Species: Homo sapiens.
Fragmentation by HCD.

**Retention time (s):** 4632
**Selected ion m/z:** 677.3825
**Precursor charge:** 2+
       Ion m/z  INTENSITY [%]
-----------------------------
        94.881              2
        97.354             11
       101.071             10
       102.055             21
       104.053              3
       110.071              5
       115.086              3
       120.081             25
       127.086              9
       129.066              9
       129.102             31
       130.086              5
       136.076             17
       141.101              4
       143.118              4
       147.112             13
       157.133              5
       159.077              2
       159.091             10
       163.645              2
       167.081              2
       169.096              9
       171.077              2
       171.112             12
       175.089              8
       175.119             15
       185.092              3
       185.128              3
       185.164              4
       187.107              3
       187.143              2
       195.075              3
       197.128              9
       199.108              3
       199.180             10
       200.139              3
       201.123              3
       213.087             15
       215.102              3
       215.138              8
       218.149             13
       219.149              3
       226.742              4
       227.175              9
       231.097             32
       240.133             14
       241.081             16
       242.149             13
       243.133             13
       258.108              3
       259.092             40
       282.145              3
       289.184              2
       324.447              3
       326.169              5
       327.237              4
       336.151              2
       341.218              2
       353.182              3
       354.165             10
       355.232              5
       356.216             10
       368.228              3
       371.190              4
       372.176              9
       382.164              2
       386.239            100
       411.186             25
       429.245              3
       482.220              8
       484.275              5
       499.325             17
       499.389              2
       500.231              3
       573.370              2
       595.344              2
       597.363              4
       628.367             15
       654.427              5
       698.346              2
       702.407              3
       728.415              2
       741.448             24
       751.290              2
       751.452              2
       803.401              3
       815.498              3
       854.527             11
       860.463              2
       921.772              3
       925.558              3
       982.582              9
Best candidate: EELGALLEIPAAK
ID confidence: 0.99
Runners-up: none in contention
PTMs: none
Formula: C61H104N14O20
Cleavages seen: 11 of 12
Source protein: COP9 signalosome complex subunit 4 (COPS4, Q9BT78)
Protein's organism: Homo sapiens
Stretches of unproven order: none
Fragment annotation:
* 147.112 = y1 +K
* 218.149 = y2 +A
* 289.184 = y3 +A
* 386.239 = y4 +P
* 499.325 = y5 +I
* 628.367 = y6 +E
* 741.448 = y7 +L
* 854.527 = y8 +L
* 925.558 = y9 +A
* 982.582 = y10 +G
* 259.092 = b2 +EE
* 372.176 = b3 +L
* 500.231 = b5 +GA
* 129.102 = y1-H2O
* 130.086 = y1-NH3
* 200.139 = y2-H2O
* 201.123 = y2-NH3
* 368.228 = y4-H2O
* 241.081 = b2-H2O
* 354.165 = b3-H2O
* 411.186 = b4-H2O
* 482.220 = b5-H2O
* 102.055 = a1
* 231.097 = a2
* 101.071 = internal-GA-CO
* 129.066 = internal-GA
* 141.101 = internal-PA-CO
* 143.118 = internal-LG-CO
* 157.133 = internal-AL-CO
* 169.096 = internal-PA
* 171.112 = internal-LG
* 185.128 = internal-AL
* 199.180 = internal-LL-CO
* 215.138 = internal-EL-CO
* 227.175 = internal-LL
* 240.133 = internal-PAA
* 242.149 = internal-LGA
* 243.133 = internal-EL
* 355.232 = internal-LGAL
* 356.216 = internal-LLE
* 371.190 = internal-ELGA